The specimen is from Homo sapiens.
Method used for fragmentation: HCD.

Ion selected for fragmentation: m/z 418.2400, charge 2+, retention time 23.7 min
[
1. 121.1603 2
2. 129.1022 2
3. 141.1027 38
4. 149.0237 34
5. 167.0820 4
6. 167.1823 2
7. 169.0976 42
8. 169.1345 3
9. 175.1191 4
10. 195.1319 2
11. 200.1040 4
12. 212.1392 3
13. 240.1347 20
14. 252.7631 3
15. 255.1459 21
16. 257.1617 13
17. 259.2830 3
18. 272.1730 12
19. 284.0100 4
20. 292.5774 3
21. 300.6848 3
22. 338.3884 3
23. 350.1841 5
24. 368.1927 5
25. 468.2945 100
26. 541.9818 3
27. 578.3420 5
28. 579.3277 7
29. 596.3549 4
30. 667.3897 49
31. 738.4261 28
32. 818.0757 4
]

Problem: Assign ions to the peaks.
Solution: 141.1027 is a2, 169.0976 is b2, 175.1191 is y1, 200.1040 is AQ internal, 212.1392 is a3, 240.1347 is b3, 255.1459 is y2-17, 272.1730 is y2, 350.1841 is b4-18, 368.1927 is b4, 468.2945 is y4, 579.3277 is y5-17, 596.3549 is y5, 667.3897 is y6, 738.4261 is y7

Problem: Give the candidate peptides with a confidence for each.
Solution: PAAQPVPR
Estimated confidence: fairly confident

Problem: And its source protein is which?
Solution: Parafibromin (CDC73, Q6P1J9), residues 335 to 342.

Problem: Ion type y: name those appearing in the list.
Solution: y1, y2, y4, y5, y6 and y7.